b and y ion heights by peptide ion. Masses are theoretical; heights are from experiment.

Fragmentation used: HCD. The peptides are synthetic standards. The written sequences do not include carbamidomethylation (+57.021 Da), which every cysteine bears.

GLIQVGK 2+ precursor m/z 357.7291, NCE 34
[
  147.113   516 y1
  171.113   250 b2
  204.134   999 y2
  216.134   14 y4(2+)
  272.676   21 y5(2+)
  284.197   24 b3
  303.203   933 y3
  431.261   301 y4
  544.345   378 y5
]

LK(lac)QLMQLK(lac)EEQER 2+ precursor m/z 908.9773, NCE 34
[
  175.119   483 y1
  304.162   100 y2
  314.207   843 b2
  432.220   170 y3
  442.266   605 b3
  555.350   140 b4
  561.263   216 y4
  686.391   49 b5
  690.305   363 y5
  814.449   40 b6
  890.421   634 y6
  1003.505   587 y7
  1131.564   655 y8
  1262.604   999 y9
  1375.689   694 y10
  1503.747   751 y11
]

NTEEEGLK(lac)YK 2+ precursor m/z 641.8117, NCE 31
[
  147.113   554 y1
  216.098   999 b2
  310.176   499 y2
  345.140   248 b3
  474.183   85 b4
  487.227   6 b8(2+)
  510.292   505 y3
  568.759   19 b9(2+)
  584.790   118 y9(2+)
  603.226   27 b5
  623.376   122 y4
  660.247   36 b6
  680.398   328 y5
  773.331   13 b7
  809.440   210 y6
  938.483   284 y7
  973.447   4 b8
  1067.526   159 y8
  1168.573   5 y9
]

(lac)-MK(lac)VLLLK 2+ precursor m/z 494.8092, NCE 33
[
  147.113   999 y1
  260.197   698 y2
  373.281   510 y3
  404.185   68 b2
  486.365   378 y4
  585.433   66 y5
  785.549   61 y6
]

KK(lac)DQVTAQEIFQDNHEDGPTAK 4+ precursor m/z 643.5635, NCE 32
[
  147.113   290 y1
  218.150   275 y2
  222.626   19 b3(2+)
  237.140   13 y5(2+)
  258.145   88 b6(3+)
  286.656   27 b4(2+)
  319.198   34 y3
  329.218   25 b2
  336.190   49 b5(2+)
  359.174   8 y7(2+)
  386.714   491 b6(2+)
  422.232   58 b7(2+)
  427.704   40 y8(2+)
  444.245   134 b3
  453.537   60 y12(3+)
  473.272   505 y5
  484.725   62 y9(2+)
  486.261   59 b8(2+)
  542.239   139 y10(2+)
  550.783   82 b9(2+)
  572.304   656 b4
  588.299   150 y6
  606.268   168 y11(2+)
  667.317   18 y18(3+)
  671.372   494 b5
  679.802   999 y12(2+)
  700.327   19 b17(3+)
  717.341   296 y7
  719.335   8 b18(3+)
  736.344   561 y13(2+)
  772.420   361 b6
  800.866   518 y14(2+)
  843.457   360 b7
  854.400   84 y8
  864.895   196 y15(2+)
  900.413   308 y16(2+)
  950.937   99 y17(2+)
  968.443   120 y9
  971.516   147 b8
  1083.470   285 y10
  1100.558   86 b9
  1211.529   108 y11
  1358.597   135 y12
  1471.681   7 y13
]